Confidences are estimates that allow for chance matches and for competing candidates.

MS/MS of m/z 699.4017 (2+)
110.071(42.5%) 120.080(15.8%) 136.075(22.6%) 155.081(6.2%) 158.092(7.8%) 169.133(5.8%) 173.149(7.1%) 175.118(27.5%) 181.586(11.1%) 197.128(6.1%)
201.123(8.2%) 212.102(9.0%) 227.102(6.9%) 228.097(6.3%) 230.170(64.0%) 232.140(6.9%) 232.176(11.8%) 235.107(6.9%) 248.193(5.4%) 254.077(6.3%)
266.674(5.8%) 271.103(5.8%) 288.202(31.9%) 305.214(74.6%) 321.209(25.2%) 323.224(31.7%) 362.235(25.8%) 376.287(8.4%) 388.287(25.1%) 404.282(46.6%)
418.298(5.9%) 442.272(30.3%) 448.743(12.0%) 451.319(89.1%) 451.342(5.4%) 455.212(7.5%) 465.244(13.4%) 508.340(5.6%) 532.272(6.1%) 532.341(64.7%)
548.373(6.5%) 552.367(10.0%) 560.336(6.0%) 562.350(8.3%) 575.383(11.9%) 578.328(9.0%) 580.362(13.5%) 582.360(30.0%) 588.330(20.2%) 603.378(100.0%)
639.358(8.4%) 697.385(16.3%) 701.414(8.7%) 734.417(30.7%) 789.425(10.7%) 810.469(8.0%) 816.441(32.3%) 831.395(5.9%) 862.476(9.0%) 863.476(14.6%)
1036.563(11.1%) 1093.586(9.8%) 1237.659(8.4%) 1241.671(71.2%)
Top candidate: (+304.21)-GPEIDMK(+304.21) (0.98)
Elemental formula: C49[13C]14H106N10[15N]4O18S | Calculated mass: 1396.7881 Da | Intensity explained: 25% | Bond coverage: 5 of 6 | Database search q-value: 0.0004 | Protein match: AHNAK nucleoprotein (Ahnak, E9Q616) | Protein positions: 4658-4664 | Precursor neutral mass: 1396.789 Da | Order not shown by the fragments: P2-E3
Fragment annotation:
110.071(42.5%)[n/a] 120.080(15.8%)[n/a] 136.075(22.6%)[n/a] 155.081(6.2%)[n/a] 158.092(7.8%)[n/a] 169.133(5.8%)[n/a] 173.149(7.1%)[n/a] 175.118(27.5%)[n/a] 181.586(11.1%)[n/a] 197.128(6.1%)[n/a]
201.123(8.2%)[n/a] 212.102(9.0%)[n/a] 227.102(6.9%)[n/a] 228.097(6.3%)[n/a] 230.170(64.0%)[n/a] 232.140(6.9%)[n/a] 232.176(11.8%)[n/a] 235.107(6.9%)[n/a] 248.193(5.4%)[n/a] 254.077(6.3%)[n/a]
266.674(5.8%)[n/a] 271.103(5.8%)[n/a] 288.202(31.9%)[n/a] 305.214(74.6%)[intact tag] 321.209(25.2%)[n/a] 323.224(31.7%)[n/a] 362.235(25.8%)[b1+] 376.287(8.4%)[n/a] 388.287(25.1%)[n/a] 404.282(46.6%)[n/a]
418.298(5.9%)[n/a] 442.272(30.3%)[n/a] 448.743(12.0%)[n/a] 451.319(89.1%)[y1+] 451.342(5.4%)[n/a] 455.212(7.5%)[n/a] 465.244(13.4%)[n/a] 508.340(5.6%)[n/a] 532.272(6.1%)[n/a] 532.341(64.7%)[n/a]
548.373(6.5%)[n/a] 552.367(10.0%)[n/a] 560.336(6.0%)[a3+] 562.350(8.3%)[n/a] 575.383(11.9%)[n/a] 578.328(9.0%)[n/a] 580.362(13.5%)[n/a] 582.360(30.0%)[y2+] 588.330(20.2%)[b3+] 603.378(100.0%)[n/a]
639.358(8.4%)[n/a] 697.385(16.3%)[y3+] 701.414(8.7%)[b4+] 734.417(30.7%)[n/a] 789.425(10.7%)[n/a] 810.469(8.0%)[y4+] 816.441(32.3%)[b5+] 831.395(5.9%)[n/a] 862.476(9.0%)[n/a] 863.476(14.6%)[n/a]
1036.563(11.1%)[y6+] 1093.586(9.8%)[n/a] 1237.659(8.4%)[n/a] 1241.671(71.2%)[n/a]

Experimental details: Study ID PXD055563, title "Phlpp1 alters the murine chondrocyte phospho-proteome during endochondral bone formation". Species of origin: Mus musculus. The proteins were cleaved with trypsin. The instrument was Orbitrap Fusion Lumos.